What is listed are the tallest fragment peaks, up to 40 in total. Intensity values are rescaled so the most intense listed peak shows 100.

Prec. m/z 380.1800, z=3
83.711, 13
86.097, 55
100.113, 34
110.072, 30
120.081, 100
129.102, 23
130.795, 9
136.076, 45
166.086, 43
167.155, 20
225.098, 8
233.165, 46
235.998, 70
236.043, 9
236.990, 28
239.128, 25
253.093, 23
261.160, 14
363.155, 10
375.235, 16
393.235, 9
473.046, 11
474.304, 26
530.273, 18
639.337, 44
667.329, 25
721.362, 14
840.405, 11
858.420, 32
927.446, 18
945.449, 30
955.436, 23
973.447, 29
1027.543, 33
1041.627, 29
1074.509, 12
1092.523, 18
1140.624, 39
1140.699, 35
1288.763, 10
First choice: DHDKRAYSF
Estimated confidence: medium, 80%
Assigned peaks:
110.072,imm(H)
120.081,imm(F)
136.076,imm(Y)
166.086,y1
225.098,a2
253.093,b2
945.449,a8
955.436,b8-H2O
973.447,b8

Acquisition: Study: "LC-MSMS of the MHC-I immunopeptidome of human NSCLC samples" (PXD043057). Taxonomy: Homo sapiens. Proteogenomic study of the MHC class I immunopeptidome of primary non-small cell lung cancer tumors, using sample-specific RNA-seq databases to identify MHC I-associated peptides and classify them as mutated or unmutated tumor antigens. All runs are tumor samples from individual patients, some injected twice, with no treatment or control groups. Sample conditions: material: lung tumor tissue; clinical group: non-small cell lung carcinoma; extract: MHC class I immunoprecipitation (W6/32), eluted peptides. Take into account that no protease digestion was applied to these peptides. Note that the instrument was orbitrap.